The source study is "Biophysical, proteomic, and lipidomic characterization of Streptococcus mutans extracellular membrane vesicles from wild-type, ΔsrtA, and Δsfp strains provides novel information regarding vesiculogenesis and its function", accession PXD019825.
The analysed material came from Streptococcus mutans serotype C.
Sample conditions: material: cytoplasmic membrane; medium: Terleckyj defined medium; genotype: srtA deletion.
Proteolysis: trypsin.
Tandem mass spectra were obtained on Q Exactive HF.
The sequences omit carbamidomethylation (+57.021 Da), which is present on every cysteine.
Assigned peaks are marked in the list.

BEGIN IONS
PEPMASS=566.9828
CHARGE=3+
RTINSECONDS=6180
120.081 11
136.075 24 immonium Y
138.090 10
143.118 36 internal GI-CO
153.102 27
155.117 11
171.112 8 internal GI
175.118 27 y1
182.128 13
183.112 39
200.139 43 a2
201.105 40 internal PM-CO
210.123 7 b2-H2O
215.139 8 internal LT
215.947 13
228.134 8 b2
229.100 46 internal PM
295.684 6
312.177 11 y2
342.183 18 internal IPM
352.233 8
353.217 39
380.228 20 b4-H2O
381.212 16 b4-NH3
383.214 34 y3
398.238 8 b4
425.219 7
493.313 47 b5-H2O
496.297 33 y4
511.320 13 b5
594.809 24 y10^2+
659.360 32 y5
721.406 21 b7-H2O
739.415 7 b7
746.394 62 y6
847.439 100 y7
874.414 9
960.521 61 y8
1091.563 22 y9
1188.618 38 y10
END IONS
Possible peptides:
1. QVGIIPMLTSYIAHR | 0.99
Molecular formula: C77H127N21O20S
Matched intensity: 81%
Cleavages seen: 12 of 14
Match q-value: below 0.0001
Source protein: DNA topoisomerase 4 subunit A (parC, A0AAX1K3Q6)
Taxon: Streptococcus mutans
Order not fixed by the main ion series: Q1-V2, G3-I4